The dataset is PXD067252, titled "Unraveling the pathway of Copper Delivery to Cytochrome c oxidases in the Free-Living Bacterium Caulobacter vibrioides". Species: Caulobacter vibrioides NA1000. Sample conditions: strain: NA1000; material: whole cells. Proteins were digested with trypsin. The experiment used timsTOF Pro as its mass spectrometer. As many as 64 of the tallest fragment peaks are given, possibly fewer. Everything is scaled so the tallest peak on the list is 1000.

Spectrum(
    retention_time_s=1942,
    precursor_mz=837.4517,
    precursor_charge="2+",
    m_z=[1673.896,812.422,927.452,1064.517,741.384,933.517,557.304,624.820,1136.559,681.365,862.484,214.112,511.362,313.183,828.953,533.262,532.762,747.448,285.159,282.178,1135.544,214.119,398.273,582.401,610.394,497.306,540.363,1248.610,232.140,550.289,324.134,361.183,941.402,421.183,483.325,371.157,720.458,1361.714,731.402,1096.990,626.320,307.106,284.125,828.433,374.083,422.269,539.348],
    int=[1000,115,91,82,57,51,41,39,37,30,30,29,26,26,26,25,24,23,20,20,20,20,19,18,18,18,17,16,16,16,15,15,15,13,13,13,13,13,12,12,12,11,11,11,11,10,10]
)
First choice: GGVVLLAHDAPSPVEGR, confident
Elemental formula: C73H120N22O23 | Intensity explained: 87% | Bond coverage: 11 of 16 | From protein: BatA-related transmembrane protein (CCNA_02919, A0A0H3CAB1) | Stretches of unproven order: G1-V3, P11-S12, P13-V14, G16-R17
Fragment annotation:
ion	m/z
b(3)	214.119
y(2)	232.140
int. DAP	284.125
b(4)	313.183
y(3)	361.183
int. DAPS	371.157
int. HDAP	421.183
a(6)	511.362
y(10)++	532.762
y(10)++ 13C	533.262
b(6)	539.348
b(12)-H2O++	550.289
y(5)	557.304
a(7)	582.401
b(7)	610.394
y(12)++	624.820
y(6)-H2O	626.320
y(13)++	681.365
y(7)	741.384
b(8)	747.448
y(8)	812.422
parent-H2O++	828.433
parent-NH3++	828.953
b(9)	862.484
y(9)	927.452
b(10)	933.517
y(10)	1064.517
y(11)	1135.544
y(12)	1248.610
y(13)	1361.714
parent	1673.896